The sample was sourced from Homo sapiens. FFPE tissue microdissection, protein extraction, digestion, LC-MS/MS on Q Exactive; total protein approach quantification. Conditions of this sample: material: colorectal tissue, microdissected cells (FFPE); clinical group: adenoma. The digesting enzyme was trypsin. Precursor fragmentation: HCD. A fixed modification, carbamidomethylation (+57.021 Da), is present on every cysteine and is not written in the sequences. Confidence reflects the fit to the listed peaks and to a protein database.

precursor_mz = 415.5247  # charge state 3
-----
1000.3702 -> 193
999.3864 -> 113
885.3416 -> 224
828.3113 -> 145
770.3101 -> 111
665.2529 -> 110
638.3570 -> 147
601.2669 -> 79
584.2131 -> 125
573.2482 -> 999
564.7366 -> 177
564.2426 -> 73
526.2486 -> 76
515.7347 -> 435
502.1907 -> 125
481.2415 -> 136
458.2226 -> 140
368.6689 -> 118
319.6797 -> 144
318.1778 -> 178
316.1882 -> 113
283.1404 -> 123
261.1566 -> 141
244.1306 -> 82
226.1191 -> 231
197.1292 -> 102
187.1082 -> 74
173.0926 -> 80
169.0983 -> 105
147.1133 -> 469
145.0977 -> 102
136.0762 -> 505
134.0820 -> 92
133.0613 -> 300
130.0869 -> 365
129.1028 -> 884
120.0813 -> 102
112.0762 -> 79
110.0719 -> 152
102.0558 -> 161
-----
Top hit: VDDRDYYGNK, probability 0.99
Mods: none
Precursor error: +4.3 ppm
Explained intensity: 59%
Source protein: DNA-directed RNA polymerase III subunit RPC2 (POLR3B, Q9NW08)
Position in protein: 351-360
Species: Homo sapiens
Neutral mass: 1243.552 Da
Order not fixed by the main ion series: R4-Y6
Ion assignments:
-----
1000.3702 -> 193 ?
999.3864 -> 113 ?
885.3416 -> 224 ?
828.3113 -> 145 ?
770.3101 -> 111 ?
665.2529 -> 110 ?
638.3570 -> 147 ?
601.2669 -> 79 ?
584.2131 -> 125 ?
573.2482 -> 999 y9++
564.7366 -> 177 y9-NH3++
564.2426 -> 73 y9-H2O++
526.2486 -> 76 ?
515.7347 -> 435 y8++
502.1907 -> 125 internal-DDRD
481.2415 -> 136 y4
458.2226 -> 140 y7++
368.6689 -> 118 ?
319.6797 -> 144 ?
318.1778 -> 178 y3
316.1882 -> 113 ?
283.1404 -> 123 ?
261.1566 -> 141 y2
244.1306 -> 82 y2-NH3
226.1191 -> 231 ?
197.1292 -> 102 ?
187.1082 -> 74 a2
173.0926 -> 80 ?
169.0983 -> 105 ?
147.1133 -> 469 y1
145.0977 -> 102 ?
136.0762 -> 505 imm. Y
134.0820 -> 92 ?
133.0613 -> 300 ?
130.0869 -> 365 y1-NH3
129.1028 -> 884 y1-H2O
120.0813 -> 102 ?
112.0762 -> 79 ?
110.0719 -> 152 ?
102.0558 -> 161 ?
-----